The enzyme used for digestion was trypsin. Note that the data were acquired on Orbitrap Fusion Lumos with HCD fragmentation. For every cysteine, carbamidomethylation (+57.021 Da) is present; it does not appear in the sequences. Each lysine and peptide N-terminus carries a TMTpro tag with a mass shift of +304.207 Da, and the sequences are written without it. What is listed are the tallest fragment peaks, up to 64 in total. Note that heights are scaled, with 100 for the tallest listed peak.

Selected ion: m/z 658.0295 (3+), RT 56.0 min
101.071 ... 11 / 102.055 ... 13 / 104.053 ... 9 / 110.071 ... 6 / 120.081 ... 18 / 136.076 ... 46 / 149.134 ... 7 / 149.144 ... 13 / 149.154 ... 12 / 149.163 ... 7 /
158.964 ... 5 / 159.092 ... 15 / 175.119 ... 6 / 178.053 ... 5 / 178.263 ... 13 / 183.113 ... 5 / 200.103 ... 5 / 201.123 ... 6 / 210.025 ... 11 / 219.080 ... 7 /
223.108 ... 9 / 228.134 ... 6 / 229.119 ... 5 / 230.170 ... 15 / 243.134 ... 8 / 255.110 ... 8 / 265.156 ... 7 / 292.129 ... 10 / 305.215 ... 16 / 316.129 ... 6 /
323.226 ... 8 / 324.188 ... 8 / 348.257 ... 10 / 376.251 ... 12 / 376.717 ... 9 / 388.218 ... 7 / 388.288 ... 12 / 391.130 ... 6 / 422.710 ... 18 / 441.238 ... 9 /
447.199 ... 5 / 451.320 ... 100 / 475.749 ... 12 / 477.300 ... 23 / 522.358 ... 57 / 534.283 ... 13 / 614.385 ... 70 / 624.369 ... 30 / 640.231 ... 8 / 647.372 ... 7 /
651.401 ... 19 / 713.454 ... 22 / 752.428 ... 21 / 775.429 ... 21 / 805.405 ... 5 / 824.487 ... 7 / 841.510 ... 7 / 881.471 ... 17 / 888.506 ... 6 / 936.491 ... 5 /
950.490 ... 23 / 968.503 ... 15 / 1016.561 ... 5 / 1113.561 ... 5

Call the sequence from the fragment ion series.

The 3+ precursor at m/z 658.0295 corresponds to a neutral mass of 1971.067 Da.

The y ions, taken from the C-terminus, build up from water plus a proton (19.018):
y1 451.320: +432.302 = K(+304.21)
y2 614.385: +163.065 = Y
y3 713.454: +99.069 = V
y4 841.510: +128.056 = Q
MH+ - last y ion: 1130.56 = a gap (residues unknown)

b ions read from the N-terminal end; the starting point is a proton (1.007):
b1 376.251: +375.244 = A with the terminal +304.21
b2 477.300: +101.049 = T
b3 624.369: +147.069 = F
b4 752.428: +128.059 = Q
b5 881.471: +129.043 = E
b6 968.503: +87.032 = S

The complement of y 841.510 lies 163.07 from b 968.503: Y

The assignment is ATFQESYQVYK, and calculation gives its mass as 1971.060 Da.

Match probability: 0.99
Assignments: 101.071 imm Q; 102.055 imm E; 120.081 imm F; 136.076 imm Y; 228.134 internal-QV; 292.129 internal-YQ; 305.215 cleaved tag; 348.257 a1; 376.251 b1; 451.320 y1; 477.300 b2; 614.385 y2; 624.369 b3; 713.454 y3; 752.428 b4; 824.487 y4-NH3; 841.510 y4; 881.471 b5; 950.490 b6-H2O; 968.503 b6; 1113.561 b7-H2O